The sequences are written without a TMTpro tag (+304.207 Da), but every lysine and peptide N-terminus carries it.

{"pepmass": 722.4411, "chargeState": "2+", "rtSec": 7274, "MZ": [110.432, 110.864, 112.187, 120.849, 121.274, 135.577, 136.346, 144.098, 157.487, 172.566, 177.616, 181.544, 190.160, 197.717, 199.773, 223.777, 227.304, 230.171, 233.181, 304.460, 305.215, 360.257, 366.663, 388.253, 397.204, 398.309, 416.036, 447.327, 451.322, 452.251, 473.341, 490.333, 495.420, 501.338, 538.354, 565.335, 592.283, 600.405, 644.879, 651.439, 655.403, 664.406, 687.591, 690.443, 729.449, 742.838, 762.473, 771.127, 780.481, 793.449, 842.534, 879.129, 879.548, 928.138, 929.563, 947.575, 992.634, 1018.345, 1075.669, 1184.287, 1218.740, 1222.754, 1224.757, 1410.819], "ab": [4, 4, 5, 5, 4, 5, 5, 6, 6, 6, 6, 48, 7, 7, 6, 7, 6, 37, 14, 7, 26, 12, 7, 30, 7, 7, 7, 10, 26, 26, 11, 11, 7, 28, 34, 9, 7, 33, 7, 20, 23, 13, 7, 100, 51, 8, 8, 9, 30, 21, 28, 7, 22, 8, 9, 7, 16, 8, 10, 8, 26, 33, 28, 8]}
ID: M[Oxidation]LVELSK (99%)
Share of listed intensity explained: 50%
Cleavages seen: 6 of 6
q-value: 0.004
From protein: T-complex protein 1 subunit delta (Cct4, P80315)
Protein positions: 90-96
Precursor neutral mass: 1442.868 Da
Order not shown by the fragments: none
Fragment annotation:
- 305.215: intact tag
- 451.322: y1
- 452.251: b1
- 501.338: b2-CH4SO
- 538.354: y2
- 565.335: b2
- 600.405: b3-CH4SO
- 651.439: y3
- 664.406: b3
- 690.443: parent-CH4SO++
- 729.449: b4-CH4SO
- 762.473: y4-H2O
- 780.481: y4
- 793.449: b4
- 842.534: b5-CH4SO
- 879.548: y5
- 929.563: b6-CH4SO
- 992.634: y6

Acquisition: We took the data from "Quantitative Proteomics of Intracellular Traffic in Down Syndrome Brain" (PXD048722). In terms of species, the sample is from Mus musculus. Sample conditions: strain: Ts65Dn x B6C3F1 offspring; material: cerebral cortex synaptic fraction; extract: Triton-insoluble synaptic fraction. The peptides result from digestion with trypsin. Instrument used: Orbitrap Fusion.